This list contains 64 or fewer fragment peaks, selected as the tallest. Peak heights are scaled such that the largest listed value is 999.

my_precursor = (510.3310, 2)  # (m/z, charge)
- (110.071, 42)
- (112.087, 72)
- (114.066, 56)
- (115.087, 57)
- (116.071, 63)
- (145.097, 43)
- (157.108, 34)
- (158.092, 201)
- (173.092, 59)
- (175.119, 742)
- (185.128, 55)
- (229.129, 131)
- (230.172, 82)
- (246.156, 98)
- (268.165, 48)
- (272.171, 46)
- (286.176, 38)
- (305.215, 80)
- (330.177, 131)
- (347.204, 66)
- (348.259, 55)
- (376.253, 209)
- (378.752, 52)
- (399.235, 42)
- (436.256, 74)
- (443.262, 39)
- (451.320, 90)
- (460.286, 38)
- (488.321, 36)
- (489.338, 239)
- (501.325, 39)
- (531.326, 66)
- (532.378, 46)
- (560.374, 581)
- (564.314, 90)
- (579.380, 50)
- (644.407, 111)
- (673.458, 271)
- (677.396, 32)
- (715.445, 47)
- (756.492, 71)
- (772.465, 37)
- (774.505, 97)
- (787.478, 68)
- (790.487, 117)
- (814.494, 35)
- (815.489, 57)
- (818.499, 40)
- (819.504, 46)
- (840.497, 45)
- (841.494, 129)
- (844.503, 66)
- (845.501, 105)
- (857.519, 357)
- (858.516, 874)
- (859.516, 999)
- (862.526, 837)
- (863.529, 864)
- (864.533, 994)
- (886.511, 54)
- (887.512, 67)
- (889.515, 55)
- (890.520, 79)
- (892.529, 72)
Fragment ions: 112.09: immonium R-NH3, 157.11: y(1)-H2O+, 158.09: y(1)-NH3+, 175.12: y(1)+, 229.13: y(2)-NH3+, 246.16: y(2)+, 268.17: internal-ALT-H2O, 286.18: internal-ALT, 305.22: intact tag, 330.18: y(3)-NH3+, 347.20: y(3)+, 348.26: a(1)+, 376.25: b(1)+, 443.26: y(4)-NH3+, 460.29: y(4)+, 489.34: b(2)+, 501.33: prec-H2O++, 531.33: y(5)+, 532.38: a(3)+, 560.37: b(3)+, 644.41: y(6)+, 673.46: b(4)+, 756.49: b(5)-H2O+, 774.51: b(5)+
Ranking:
1. [TMTpro]-ALALTAR - 99%
Theoretical neutral mass: 1018.6460 Da | Precursor mass error: +1.4 ppm | Source protein: DNA primase large subunit (PRIM2, P49643) | Protein positions: 229-235 | Organism: Homo sapiens | Order taken from the database: none

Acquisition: Species sampled: Homo sapiens. Proteolysis was carried out with trypsin. The data were collected using HCD fragmentation.